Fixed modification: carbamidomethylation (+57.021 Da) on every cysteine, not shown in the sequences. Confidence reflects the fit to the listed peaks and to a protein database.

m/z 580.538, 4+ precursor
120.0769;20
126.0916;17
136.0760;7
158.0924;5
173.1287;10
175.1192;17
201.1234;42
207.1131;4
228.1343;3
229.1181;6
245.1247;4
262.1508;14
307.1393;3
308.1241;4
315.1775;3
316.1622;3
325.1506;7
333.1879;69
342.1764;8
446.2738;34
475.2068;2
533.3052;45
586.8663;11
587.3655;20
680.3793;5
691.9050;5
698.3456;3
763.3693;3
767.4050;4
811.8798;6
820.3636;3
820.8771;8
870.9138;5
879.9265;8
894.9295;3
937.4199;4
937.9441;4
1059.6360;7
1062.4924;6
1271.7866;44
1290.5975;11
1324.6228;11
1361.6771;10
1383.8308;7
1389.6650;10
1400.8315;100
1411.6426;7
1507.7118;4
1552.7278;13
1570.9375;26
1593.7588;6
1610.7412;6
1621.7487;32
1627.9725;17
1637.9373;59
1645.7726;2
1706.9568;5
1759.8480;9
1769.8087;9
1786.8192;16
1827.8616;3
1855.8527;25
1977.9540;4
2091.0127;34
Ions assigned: 175.12 is y1, 262.15 is y2, 333.19 is y3, 446.27 is y4, 533.31 is y5, 680.38 is y6, 767.41 is y7, 811.88 is y14^2, 1977.95 is y17, 2091.01 is y18, 229.12 is b2, 1290.60 is b11, 1389.67 is b12, 1552.73 is b13, 1786.82 is b15, 158.09 is y1-NH3, 245.12 is y2-NH3, 315.18 is y3-H2O, 316.16 is y3-NH3, 1621.75 is b14-H2O, 1769.81 is b15-NH3, 1855.85 is b16-H2O, 201.12 is a2, 1361.68 is a12, 228.13 is internal-LN, 136.08 is imm(Y)
Matches:
1. DILNQITKPNDVYSFSLASR and a calcium ion in place of two protons (+37.947 Da), position not fixed by the fragments [probable]
Measured neutral mass: 2318.123 Da

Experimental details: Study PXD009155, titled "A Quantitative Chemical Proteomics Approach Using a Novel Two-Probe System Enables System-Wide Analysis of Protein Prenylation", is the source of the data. Species in the dataset: Homo sapiens and Mus musculus. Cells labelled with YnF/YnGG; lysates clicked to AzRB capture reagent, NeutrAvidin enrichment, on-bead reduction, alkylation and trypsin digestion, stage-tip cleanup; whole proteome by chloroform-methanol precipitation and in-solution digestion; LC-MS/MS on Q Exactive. Digest: trypsin. Instrument: Q Exactive.